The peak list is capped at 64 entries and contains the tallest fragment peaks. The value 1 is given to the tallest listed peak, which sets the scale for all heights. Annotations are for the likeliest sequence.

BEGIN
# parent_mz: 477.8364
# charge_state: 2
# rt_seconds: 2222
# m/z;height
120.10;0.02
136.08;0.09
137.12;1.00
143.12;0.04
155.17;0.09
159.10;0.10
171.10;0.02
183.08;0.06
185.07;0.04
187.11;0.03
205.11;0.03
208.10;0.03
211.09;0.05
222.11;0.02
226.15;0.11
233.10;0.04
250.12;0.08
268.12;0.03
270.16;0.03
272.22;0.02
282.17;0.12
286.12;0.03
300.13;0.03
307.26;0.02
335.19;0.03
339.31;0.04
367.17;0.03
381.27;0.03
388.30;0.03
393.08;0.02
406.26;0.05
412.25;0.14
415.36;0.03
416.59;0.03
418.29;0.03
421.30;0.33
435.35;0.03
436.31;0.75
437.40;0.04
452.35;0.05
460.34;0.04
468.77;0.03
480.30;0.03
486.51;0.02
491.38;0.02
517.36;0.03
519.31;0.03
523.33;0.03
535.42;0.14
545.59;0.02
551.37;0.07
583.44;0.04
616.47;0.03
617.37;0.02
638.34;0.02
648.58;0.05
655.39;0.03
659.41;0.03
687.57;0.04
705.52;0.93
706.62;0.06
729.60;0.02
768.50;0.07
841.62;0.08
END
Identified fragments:
137.12: y1-H2O+
155.17: y1+
226.15: y2+
250.12: b2+
307.26: b3+
339.31: y3+
421.30: y8++
436.31: y4+
437.40: y4+ M+1
491.38: a5+
535.42: y5+
616.47: b6+
648.58: y6+
705.52: y7+
706.62: y7+ M+1
729.60: b7+
841.62: y8+
Best hit: LK[Label:13C(6)15N(2)]GIVPLAK[Label:13C(6)15N(2)] (very high)
Modifications: a heavy SILAC label on K2 and a heavy SILAC label on K9
Molecular formula: C33[13C]12H83N7[15N]4O10
Monoisotopic mass: 953.6608 Da
Mass error: -2.7 ppm
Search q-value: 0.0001
Protein match: Protein disulfide-isomerase A3 (PDIA3, P30101)
Organism: Homo sapiens

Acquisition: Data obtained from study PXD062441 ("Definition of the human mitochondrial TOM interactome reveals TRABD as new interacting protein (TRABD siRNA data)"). Biological source: Homo sapiens. Recorded for this sample: strain: HEK293 Flp-In T-REx; material: whole cell lysate; medium: SILAC DMEM high glucose with 10% dialyzed FBS; time: 72 h after siRNA transfection; silac mix: TRABD siRNA versus non-targeting siRNA. Enzymatic digestion was performed using trypsin. Note that the data were acquired on Orbitrap Ascend with HCD fragmentation. Fragments were measured at unit resolution, so match them within 0.5 m/z.